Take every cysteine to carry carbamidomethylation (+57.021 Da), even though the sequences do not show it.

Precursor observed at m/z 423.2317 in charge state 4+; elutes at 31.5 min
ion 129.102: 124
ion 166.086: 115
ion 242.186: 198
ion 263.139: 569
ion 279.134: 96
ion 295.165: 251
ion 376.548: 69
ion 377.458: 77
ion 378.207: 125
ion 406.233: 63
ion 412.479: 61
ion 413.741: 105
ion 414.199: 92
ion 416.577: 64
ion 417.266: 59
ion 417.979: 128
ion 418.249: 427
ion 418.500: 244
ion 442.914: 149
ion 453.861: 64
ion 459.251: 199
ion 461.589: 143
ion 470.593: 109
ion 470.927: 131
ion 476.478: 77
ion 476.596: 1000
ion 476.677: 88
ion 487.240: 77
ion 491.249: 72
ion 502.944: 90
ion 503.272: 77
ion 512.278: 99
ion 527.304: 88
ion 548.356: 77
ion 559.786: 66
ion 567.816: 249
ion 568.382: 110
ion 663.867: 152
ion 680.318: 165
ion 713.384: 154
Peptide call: KKHTGHDLPLQATPF (very likely, 90%)
Modifications: none; Chemical formula: C77H120N22O21; Calculated monoisotopic mass: 1688.8998 Da; Bonds covered: 6 of 14; Measured neutral mass: 1688.898 Da; Order not shown by the fragments: H3-L8, P9-L10, Q11-A12
Fragment ions:
166.086 → y1
263.139 → y2
129.102 → b2++
459.251 → b8++
376.548 → b10+++
663.867 → b12++
442.914 → b12+++
476.596 → b13+++

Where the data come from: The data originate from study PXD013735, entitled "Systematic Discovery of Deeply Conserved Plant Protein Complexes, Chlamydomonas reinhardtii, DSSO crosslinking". The sample originates from Chlamydomonas reinhardtii. Co-fractionation and crosslinking mass spectrometry to discover conserved protein complexes in Chlamydomonas reinhardtii. A native cell extract was separated by size exclusion chromatography. Each fraction was crosslinked with DSSO and digested with trypsin or chymotrypsin, and each digest was run twice. The sample: run type: fraction series; strain: UTEX 90; material: whole-cell native extract; treatment: DSSO crosslinking (0.5 mM, 1 hour); extract: size exclusion chromatography fraction of native extract; fraction: SEC fraction 19. Proteolysis: chymotrypsin. Mass spectrometer: Orbitrap Fusion Lumos. Fragmentation method: CID.